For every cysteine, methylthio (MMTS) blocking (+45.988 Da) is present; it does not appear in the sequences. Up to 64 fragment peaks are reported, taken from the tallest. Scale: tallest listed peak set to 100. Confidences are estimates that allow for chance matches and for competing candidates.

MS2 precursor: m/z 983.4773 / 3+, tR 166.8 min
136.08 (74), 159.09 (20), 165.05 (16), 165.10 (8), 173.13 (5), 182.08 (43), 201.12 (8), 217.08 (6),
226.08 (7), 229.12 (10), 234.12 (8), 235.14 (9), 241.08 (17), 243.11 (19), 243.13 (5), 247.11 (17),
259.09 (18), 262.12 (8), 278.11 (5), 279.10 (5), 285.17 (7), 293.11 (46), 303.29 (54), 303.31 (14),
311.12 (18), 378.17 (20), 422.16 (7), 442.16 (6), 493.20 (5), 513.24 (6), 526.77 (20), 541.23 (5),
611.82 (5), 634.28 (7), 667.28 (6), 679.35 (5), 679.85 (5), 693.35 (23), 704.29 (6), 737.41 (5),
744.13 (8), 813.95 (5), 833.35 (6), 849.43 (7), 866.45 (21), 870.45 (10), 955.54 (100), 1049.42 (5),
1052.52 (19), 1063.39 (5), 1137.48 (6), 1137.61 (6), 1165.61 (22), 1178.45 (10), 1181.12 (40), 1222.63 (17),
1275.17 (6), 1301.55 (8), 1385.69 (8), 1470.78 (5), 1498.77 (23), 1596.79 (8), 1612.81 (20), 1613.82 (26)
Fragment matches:
285.17 → b2
737.41 → b7
866.45 → b8
1052.52 → b9
526.77 → b9²⁺
1165.61 → b10
1222.63 → b11
611.82 → b11²⁺
1385.69 → b12
693.35 → b12²⁺
1498.77 → b13
849.43 → b8-NH3
1137.61 → a10
1470.78 → a13
243.11 → internal-GQG
136.08 → imm Y
159.09 → imm W
Candidates:
  QRPGQGLEWIGYIYIGNGYTEYNEK 0.90
Elemental formula: C135H194N34O41; Monoisotopic mass: 2947.4141 Da; Mass error: -1.4 ppm; Backbone bonds with an ion: 8 of 24; Neutral mass: 2947.410 Da

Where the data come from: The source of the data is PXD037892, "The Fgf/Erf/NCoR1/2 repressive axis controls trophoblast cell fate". organism=Mus musculus. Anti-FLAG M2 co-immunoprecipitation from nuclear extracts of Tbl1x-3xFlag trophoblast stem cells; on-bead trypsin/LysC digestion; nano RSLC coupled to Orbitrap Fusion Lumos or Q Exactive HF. Recorded for this sample: strain: TSGFP trophoblast stem cell line; material: trophoblast stem cells; genotype: Tbl1x-3xFlag overexpression; treatment: PD0325901; dose: 3 µM; extract: anti-FLAG co-immunoprecipitation of nuclear extract, on-bead digest; method: Q Exactive HF. Digestion was done with trypsin. Fragmentation = HCD.